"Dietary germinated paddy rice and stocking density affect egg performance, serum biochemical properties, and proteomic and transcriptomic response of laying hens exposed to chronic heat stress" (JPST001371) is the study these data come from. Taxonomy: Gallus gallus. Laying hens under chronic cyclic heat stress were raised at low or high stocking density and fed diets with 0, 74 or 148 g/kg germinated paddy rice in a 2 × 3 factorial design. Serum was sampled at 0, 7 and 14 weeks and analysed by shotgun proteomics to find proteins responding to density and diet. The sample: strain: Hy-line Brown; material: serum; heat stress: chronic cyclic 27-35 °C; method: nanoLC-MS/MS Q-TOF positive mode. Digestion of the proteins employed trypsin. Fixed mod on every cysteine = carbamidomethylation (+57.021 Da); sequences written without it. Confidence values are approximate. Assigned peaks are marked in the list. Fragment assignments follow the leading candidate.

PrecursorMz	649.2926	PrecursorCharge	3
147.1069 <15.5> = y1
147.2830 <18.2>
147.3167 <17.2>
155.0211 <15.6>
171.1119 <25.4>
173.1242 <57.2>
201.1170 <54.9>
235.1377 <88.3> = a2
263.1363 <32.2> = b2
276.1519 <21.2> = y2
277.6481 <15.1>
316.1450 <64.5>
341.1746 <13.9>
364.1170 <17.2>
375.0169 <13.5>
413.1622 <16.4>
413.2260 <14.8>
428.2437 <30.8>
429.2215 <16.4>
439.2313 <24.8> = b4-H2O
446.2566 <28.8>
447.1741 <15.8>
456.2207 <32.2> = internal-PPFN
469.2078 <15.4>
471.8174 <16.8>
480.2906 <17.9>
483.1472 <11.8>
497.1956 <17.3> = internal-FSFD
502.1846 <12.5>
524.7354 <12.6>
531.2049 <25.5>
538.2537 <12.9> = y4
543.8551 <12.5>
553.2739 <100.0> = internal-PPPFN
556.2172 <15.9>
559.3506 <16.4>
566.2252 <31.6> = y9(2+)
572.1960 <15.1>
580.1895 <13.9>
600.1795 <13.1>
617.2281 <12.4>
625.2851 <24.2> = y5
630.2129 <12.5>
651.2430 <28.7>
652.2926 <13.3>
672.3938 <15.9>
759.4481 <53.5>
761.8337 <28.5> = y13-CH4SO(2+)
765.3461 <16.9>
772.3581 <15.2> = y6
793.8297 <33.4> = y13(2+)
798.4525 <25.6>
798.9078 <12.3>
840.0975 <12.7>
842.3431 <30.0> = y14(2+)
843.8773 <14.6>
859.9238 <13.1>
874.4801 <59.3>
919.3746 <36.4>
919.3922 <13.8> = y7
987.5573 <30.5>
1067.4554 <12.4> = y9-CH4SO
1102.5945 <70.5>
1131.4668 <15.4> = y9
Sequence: YVPPPFNPDM(ox)FSFDEK
Confidence: 0.99
Also possible: -
Modifications: oxidation on M10 | Chemical formula: C92H124N18O27S | Error: -2.3 ppm | Protein match: Albumin (ALB, P19121) | Species: Gallus gallus | Observed mass: 1944.856 Da | Order taken from the database: Y1-V2, P4-N7, P8-D9, F13-D14